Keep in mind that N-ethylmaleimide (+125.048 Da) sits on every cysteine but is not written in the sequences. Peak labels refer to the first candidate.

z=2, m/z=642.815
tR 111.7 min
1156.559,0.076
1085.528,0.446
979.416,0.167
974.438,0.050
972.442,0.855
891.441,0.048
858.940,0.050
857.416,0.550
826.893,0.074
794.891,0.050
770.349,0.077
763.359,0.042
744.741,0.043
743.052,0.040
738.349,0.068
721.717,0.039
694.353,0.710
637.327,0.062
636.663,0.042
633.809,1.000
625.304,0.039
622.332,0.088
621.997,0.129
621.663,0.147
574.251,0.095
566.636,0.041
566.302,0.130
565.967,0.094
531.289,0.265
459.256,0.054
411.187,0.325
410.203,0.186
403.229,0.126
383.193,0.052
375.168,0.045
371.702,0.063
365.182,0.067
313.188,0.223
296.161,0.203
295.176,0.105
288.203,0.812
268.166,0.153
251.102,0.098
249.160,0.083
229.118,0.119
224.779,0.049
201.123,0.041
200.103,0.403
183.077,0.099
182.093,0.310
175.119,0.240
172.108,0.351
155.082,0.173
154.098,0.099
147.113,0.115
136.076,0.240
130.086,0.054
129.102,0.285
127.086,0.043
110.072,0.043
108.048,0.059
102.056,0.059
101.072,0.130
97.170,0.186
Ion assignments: y_1 +R = 175.119, y_2 +L = 288.203, y_3 +D = 403.229, y_4 +Q = 531.289, y_5 +Y = 694.353, y_6 +Y = 857.416, y_7 +D = 972.442, y_8 +I = 1085.528, y_9 +A = 1156.559, b_2 +QA = 200.103, b_3 +I = 313.188, b_2-H2O = 182.093, b_2-NH3 = 183.077, b_3-H2O = 295.176, b_3-NH3 = 296.161, b_4-H2O = 410.203, b_4-NH3 = 411.187, b_5-NH3 = 574.251, b_8-H2O = 979.416, a_1 = 101.072, a_2 = 172.108, precursor-H2O(2+) = 633.809, int. ID-CO = 201.123, int. ID = 229.118, imm. Y = 136.076
Candidates, best first:
1. QAIDYYQDLR - 0.99
Elemental formula: C57H85N15O19 | Monoisotopic mass: 1283.6146 Da | Share of listed intensity explained: 72% | Cleavages seen: 9 of 9 | Residues whose order the peaks leave open: none

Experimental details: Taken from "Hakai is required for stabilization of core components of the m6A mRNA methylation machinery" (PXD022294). The sample material stems from Drosophila melanogaster. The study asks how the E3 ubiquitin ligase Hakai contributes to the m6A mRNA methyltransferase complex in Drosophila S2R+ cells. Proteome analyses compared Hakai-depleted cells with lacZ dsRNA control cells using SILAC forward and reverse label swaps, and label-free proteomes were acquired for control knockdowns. Recorded for this sample: strain: S2R+; material: cells; genotype: control knockdown (lacZ dsRNA). Proteolysis: trypsin. Mass spectrometer Q Exactive Plus, fragmentation HCD.